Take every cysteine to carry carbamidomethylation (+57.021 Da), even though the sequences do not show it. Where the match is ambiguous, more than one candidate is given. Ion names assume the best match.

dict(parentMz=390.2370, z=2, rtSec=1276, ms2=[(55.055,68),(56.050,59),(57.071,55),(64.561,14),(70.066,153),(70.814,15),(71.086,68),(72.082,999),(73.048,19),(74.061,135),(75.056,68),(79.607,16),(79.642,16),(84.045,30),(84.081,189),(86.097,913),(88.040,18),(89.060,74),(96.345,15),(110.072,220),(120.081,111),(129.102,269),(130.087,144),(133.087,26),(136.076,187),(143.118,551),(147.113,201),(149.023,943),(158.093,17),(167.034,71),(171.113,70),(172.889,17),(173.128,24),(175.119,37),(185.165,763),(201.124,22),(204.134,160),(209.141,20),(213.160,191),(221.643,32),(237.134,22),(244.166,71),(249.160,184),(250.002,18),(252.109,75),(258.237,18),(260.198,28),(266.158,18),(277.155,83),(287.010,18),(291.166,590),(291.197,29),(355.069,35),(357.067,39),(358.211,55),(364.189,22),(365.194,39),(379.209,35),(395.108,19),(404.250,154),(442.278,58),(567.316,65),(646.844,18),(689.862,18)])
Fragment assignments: 147.11 (y1 +K); 204.13 (y2 +G); 291.17 (y3 +S); 404.25 (y4 +I); 567.32 (y5 +Y); 213.16 (b2 +VL); 129.10 (y1-H2O); 130.09 (y1-NH3); 358.21 (b3-H2O); 185.17 (a2); 173.13 (IS-CO internal); 201.12 (IS internal); 249.16 (LY-CO internal); 277.16 (LY internal); 364.19 (YIS internal); 72.08 (V immonium); 84.08 (K-NH3 immonium); 86.10 (L/I immonium); 136.08 (Y immonium)
Proposed peptides: {"VLYISGK": 0.98}
Modified residues: none
Chemical formula: C37H62N8O10
Monoisotopic mass: 778.4589 Da
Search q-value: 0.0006
Precursor neutral mass: 778.459 Da

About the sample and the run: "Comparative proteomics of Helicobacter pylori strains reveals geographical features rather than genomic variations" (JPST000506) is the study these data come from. Cleaved with trypsin.